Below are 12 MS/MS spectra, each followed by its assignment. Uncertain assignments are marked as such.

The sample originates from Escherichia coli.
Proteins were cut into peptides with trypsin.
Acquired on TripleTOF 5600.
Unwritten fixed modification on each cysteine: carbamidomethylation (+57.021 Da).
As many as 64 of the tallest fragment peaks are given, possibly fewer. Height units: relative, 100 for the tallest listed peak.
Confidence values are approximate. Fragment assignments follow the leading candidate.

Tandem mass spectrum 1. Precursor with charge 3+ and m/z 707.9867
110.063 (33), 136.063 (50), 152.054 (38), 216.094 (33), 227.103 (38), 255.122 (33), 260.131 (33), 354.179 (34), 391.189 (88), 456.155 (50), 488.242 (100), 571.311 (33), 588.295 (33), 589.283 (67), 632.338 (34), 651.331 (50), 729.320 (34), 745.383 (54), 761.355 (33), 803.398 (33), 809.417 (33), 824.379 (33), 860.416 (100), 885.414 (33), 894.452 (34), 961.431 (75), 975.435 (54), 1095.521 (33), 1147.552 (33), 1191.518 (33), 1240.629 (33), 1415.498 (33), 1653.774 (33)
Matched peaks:
391.189  y3 +EDK
488.242  y4 +P
589.283  y5 +T
803.398  y7 +DV
860.416  y8 +G
1147.552  y10 +WT
975.435  b9
729.320  b7-18
Candidate: CSQSGQVLDWTGDVTPEDK (prob. 90%)

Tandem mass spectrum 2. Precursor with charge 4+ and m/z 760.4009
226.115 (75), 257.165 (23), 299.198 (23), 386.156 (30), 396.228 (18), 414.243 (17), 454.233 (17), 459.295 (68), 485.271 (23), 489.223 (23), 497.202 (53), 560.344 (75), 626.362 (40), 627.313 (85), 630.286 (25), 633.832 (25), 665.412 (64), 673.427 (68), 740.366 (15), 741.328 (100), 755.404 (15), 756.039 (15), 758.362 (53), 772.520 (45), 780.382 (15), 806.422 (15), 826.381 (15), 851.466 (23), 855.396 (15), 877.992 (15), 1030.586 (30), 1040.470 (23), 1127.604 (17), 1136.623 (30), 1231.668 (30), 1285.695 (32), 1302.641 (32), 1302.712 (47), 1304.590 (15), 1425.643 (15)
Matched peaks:
459.295  y4
560.344  y5 +T
673.427  y6 +I
1030.586  y9 +EEV
1231.668  y11 +SN
1302.712  y12 +A
627.313  b6
758.362  b7 +M
855.396  b8 +P
257.165  y2-18
1127.604  y10-17
741.328  b7-17
396.228  internal PQLG
Candidate: LQDGNVMPQLGLGVWQASNEEVITAIQK (prob. 90%)

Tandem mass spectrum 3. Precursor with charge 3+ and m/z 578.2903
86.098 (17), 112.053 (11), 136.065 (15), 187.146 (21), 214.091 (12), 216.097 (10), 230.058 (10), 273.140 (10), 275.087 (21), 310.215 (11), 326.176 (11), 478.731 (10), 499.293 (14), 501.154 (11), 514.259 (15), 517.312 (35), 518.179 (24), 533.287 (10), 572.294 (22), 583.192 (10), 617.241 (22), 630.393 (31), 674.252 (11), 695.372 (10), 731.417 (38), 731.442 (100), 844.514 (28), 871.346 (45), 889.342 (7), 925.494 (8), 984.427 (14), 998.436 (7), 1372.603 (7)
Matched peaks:
630.393  y5
731.442  y6 +T
844.514  y7 +L
275.087  b2 +CN
518.179  b4 +NE
617.241  b5 +V
674.252  b6 +G
889.342  b8 +NT
499.293  y4-18
871.346  b8-18
984.427  b9-18
572.294  parent-18(3+)
216.097  internal NT
86.098  immonium L/I
Candidate: CNNEVGNTLTLEQLK (prob. 90%)

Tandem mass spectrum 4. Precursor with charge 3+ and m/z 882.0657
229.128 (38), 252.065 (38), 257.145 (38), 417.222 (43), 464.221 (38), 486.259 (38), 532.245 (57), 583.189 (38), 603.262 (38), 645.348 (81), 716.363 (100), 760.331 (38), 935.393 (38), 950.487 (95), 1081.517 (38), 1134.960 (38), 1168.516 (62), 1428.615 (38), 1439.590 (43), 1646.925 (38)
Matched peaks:
417.222  y3 +NQR
532.245  y4 +D
645.348  y5 +I
716.363  y6 +A
950.487  y8 +SF
1081.517  y9 +M
486.259  b5
1439.590  y12-18
Candidate: VAESVVSVDSDVECSMSFAIDNQR (prob. 90%)

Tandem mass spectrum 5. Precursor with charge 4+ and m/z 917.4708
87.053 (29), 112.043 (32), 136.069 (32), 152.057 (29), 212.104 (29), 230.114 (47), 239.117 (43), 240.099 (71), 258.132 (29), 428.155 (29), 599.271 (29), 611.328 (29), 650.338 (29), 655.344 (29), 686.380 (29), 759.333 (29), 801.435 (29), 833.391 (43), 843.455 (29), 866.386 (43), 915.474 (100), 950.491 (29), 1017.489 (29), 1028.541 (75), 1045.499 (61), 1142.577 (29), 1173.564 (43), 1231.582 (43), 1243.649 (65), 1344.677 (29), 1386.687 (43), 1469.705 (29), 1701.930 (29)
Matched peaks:
686.380  y7
1028.541  y10 +IDN
1142.577  y11 +N
1243.649  y12 +T
833.391  b8
239.117  b2-18
240.099  b2-17
1386.687  b13-18
Candidate: QQPGHEGVTQQTLTLTFNSSGVLTNIDNKPALSGN (prob. 60%); or anything else (prob. 40%)

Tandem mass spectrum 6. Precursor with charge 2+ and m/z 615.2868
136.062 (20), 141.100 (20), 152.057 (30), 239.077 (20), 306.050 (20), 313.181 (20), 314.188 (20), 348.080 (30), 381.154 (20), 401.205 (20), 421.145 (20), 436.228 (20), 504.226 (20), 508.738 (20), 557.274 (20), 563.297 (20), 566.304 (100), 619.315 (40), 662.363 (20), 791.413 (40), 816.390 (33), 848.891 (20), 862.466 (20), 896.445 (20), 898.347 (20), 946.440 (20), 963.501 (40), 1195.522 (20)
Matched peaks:
563.297  y5
791.413  y7 +ID
862.466  y8 +A
963.501  y9 +T
421.145  b4-18
239.077  a2
566.304  parent-98(2+)
401.205  internal TAID
Candidate: S(+79.97)VTAIDISSEK (prob. 90%)

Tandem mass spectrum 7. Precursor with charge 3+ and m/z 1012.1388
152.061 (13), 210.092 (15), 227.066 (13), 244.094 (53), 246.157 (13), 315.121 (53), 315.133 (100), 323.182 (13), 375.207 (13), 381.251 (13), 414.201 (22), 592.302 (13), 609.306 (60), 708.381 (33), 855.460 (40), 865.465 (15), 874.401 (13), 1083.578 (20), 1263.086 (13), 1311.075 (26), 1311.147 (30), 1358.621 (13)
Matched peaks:
246.157  y2 +AR
609.306  y5 +PHE
708.381  y6 +V
855.460  y7 +F
1083.578  y9 +LD
1358.621  y11 +CD
244.094  b2 +DQ
315.133  b3 +A
414.201  b4 +V
227.066  b2-17
Candidate: DQAVPPTINLDNPDEGCDLDFVPHEAR (prob. 90%)

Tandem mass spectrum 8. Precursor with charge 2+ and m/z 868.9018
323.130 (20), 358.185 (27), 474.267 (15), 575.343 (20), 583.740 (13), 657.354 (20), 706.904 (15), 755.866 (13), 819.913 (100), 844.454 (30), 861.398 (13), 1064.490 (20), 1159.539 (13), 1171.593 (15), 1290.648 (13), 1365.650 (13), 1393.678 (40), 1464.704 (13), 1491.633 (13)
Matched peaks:
575.343  y5
844.454  y8 +PGD
755.866  y13(2+)
1491.633  b13
1393.678  y12-18
657.354  y12-98(2+)
1064.490  b10-98
819.913  parent-98(2+)
Candidate: (-17.03)-QDVPS(+79.97)FRPGDTVEVK (prob. 90%)

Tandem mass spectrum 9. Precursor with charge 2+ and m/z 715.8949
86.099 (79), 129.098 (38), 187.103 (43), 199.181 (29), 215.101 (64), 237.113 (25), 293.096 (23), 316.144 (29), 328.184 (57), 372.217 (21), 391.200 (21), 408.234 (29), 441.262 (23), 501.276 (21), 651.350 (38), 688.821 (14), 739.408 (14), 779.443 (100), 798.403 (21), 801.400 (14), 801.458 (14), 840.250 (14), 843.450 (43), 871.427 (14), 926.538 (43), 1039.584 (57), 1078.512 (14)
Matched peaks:
372.217  y3 +PQK
843.450  y7
215.101  b2 +DV
328.184  b3 +I
441.262  b4 +L
779.443  y7-64
187.103  a2
86.099  immonium L/I
Candidate: DVILFPAM(+15.99)RPQK (prob. 90%)

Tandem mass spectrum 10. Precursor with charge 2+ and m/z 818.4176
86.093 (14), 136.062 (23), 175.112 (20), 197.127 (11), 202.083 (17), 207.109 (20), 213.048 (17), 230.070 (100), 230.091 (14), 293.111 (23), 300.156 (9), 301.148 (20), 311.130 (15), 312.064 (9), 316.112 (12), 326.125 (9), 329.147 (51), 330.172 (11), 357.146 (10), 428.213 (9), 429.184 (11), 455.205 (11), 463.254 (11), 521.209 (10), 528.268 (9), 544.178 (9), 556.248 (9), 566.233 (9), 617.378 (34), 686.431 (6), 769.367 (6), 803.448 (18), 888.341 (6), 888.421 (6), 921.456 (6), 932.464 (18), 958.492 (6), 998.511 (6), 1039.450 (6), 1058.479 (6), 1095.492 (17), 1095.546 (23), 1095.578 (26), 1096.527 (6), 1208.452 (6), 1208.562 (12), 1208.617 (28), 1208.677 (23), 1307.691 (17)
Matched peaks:
932.464  y8
1095.546  y9 +Y
1208.617  y10 +I
1307.691  y11 +V
329.147  b3 +DNV
428.213  b4 +V
213.048  b2-17
311.130  b3-18
202.083  a2
301.148  a3
300.156  internal GEL
Candidate: DNVVIYEGELESLR (prob. 90%)

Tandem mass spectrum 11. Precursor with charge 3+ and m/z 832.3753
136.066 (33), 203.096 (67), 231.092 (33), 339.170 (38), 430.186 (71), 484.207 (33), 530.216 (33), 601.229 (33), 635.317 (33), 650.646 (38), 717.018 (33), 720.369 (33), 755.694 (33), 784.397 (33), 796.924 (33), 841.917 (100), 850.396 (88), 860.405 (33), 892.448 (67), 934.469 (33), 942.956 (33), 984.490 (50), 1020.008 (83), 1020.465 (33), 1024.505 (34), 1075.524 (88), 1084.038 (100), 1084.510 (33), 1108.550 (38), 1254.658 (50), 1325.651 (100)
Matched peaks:
850.396  y7
1325.651  y11
784.397  y13(2+) +EL
841.917  y14(2+) +D
942.956  y16(2+) +TT
984.490  y17-98(2+)
1020.008  y18-98(2+)
1084.038  y19-98(2+)
Candidate: TEQAT(+79.97)TTDELAFTRPYGEQEK (prob. 70%); or T(+79.97)EQATTTDELAFTRPYGEQEK (prob. 10%); or TEQATT(+79.97)TDELAFTRPYGEQEK (prob. 5%); or anything else (prob. 15%)
Positional isomers that this scan does not fully resolve.

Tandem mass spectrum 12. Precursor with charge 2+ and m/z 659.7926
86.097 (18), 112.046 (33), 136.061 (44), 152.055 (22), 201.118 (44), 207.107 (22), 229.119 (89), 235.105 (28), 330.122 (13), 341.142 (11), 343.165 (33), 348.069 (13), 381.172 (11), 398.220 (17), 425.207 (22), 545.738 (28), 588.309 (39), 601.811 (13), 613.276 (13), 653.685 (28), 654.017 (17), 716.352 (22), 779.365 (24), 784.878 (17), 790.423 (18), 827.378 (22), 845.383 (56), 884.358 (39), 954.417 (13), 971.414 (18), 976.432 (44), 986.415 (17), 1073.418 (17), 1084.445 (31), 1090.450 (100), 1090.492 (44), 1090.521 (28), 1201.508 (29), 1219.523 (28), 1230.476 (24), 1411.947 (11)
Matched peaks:
425.207  y3 +YDK
845.383  y6 +EQY
976.432  y7 +M
1090.450  y8 +N
545.738  y8(2+)
1219.523  y9 +E
229.119  b2 +VE
343.165  b3 +N
827.378  y6-18
1073.418  y8-17
1201.508  y9-18
Candidate: VENMEQYYDK (prob. 90%)